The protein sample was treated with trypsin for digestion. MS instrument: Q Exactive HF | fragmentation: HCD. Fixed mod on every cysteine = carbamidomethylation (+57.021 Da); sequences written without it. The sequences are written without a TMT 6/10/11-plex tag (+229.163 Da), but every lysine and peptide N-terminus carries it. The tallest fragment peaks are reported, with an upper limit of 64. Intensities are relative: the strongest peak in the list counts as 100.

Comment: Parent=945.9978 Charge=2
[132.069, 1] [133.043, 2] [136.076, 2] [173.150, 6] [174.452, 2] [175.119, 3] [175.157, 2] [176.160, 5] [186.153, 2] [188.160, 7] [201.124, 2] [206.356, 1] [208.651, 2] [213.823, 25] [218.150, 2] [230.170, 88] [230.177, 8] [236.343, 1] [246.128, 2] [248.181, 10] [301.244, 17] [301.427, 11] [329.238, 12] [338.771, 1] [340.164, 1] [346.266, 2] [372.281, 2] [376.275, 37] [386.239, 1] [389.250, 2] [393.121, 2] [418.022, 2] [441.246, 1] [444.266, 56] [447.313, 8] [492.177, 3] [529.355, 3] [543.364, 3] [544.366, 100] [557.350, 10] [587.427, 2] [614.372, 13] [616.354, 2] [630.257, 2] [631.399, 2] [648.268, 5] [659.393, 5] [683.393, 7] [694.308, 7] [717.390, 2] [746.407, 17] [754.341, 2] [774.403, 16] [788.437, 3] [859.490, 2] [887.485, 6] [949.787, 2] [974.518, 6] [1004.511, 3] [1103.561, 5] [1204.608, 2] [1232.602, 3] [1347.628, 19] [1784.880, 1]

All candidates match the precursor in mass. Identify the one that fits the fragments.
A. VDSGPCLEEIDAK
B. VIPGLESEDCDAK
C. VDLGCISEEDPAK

(C)

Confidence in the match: 0.99
Peak annotations:
y1 376.275
y2 447.313
y3 544.366
y4 659.393
y5 788.437
y7 1004.511
b1 329.238
b2 444.266
b3 557.350
b4 614.372
b5 774.403
b6 887.485
b7 974.518
b8 1103.561
b9 1232.602
b10 1347.628
a1 301.244
a3 529.355
a5 746.407
a6 859.490
a9 1204.608
internal-IS 201.124
immonium C(cam) 133.043
tag ion 230.170